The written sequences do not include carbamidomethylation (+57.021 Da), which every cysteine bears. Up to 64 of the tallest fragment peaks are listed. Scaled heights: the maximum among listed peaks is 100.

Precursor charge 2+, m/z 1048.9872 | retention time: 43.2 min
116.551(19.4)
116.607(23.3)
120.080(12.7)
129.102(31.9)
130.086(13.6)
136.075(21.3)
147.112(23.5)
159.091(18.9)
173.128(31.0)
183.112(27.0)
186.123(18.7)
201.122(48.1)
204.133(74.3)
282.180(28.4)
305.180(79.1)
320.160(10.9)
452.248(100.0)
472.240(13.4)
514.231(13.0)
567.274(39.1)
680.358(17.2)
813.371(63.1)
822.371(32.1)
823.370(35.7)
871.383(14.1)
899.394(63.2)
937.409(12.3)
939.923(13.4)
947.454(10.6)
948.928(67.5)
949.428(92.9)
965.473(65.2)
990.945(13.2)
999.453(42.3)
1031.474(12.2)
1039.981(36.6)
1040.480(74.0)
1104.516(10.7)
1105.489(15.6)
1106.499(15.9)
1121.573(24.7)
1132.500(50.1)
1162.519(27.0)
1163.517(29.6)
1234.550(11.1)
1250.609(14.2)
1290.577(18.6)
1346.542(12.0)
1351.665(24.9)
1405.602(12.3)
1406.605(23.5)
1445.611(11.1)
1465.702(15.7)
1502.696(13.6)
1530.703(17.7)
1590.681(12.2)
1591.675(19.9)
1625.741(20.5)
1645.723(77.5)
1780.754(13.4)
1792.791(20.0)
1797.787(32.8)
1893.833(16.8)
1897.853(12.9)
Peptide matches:
- VTVGDCNTERPGMIDFTGK [99%]
PTMs: only the fixed ones; Theoretical neutral mass: 2095.9667 Da; Precursor error: -3.3 ppm; Matched intensity: 79%; Backbone bonds with an ion: 15 of 18
Fragment assignments: 120.080 immonium F; 129.102 y1-18; 130.086 y1-17; 147.112 y1; 173.128 a2; 183.112 b2-18; 186.123 y2-18; 201.122 b2; 204.133 y2; 282.180 b3-18; 305.180 y3; 452.248 y4; 472.240 b5; 514.231 internal PGMID; 567.274 y5; 680.358 y6; 813.371 y14^2+; 823.370 b15^2+; 899.394 y16^2+; 939.923 y17-18^2+; 947.454 y9-18; 948.928 y17^2+; 949.428 y17^2+ isotope; 965.473 y9; 990.945 y18-17^2+; 999.453 y18^2+; 1039.981 prec-18^2+; 1040.480 prec-17^2+; 1121.573 y10; 1132.500 b10; 1250.609 y11; 1351.665 y12; 1465.702 y13; 1502.696 a14; 1530.703 b14; 1625.741 y14; 1645.723 b15; 1780.754 y16-17; 1792.791 b16; 1797.787 y16; 1893.833 b17

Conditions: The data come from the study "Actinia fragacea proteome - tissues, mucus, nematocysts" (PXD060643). Source species: Actinia fragacea. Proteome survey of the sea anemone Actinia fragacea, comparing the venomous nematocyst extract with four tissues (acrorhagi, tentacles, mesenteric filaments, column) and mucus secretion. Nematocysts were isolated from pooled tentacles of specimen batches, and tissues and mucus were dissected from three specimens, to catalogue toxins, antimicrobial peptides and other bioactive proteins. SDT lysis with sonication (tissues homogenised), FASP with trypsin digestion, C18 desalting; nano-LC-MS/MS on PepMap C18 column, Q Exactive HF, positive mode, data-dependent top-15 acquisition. Sample conditions: extract: SDT buffer protein extract, trypsin digest. The digest was prepared with trypsin. Instrument = Q Exactive HF; fragmentation = HCD.